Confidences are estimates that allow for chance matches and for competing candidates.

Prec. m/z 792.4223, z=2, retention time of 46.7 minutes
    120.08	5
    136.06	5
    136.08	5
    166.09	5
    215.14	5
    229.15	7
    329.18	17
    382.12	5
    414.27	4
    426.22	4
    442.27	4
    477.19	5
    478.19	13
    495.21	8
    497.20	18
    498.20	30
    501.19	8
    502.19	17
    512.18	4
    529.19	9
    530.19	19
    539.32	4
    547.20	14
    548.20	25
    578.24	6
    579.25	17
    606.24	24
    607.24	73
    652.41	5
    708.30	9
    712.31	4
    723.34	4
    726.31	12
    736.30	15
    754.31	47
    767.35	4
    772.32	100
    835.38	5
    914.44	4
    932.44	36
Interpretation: TINIPLPPGLGDETF
Match probability: 90%
Elemental formula: C73H114N16O23
Monoisotopic mass: 1582.8243 Da
Precursor mass error: +3.6 ppm
Matched intensity: 15%
Bonds covered: 7 of 14
Neutral mass: 1582.830 Da
Peak identities:
932.44 y9
329.18 b3
652.41 b6
835.38 y8
120.08 immonium F
215.14 b2
166.09 y1
539.32 b5
914.44 y9-H2O
442.27 b4
414.27 a4

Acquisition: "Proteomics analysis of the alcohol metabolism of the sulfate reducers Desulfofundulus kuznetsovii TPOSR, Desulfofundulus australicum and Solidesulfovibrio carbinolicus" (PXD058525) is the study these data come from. Recorded for this sample: organism: Desulfofundulus kuznetsovii; strain: TPOSR; material: cells; genotype: wild type; treatment: electron donor: butanol; dose: 5 mM; medium: sulfate basal medium with cobalt and vitamin B12; time: mid-exponential phase; setting: 55 °C. The digest was prepared with trypsin. For these measurements the instrument was Orbitrap Exploris 480 and fragmentation was done by HCD.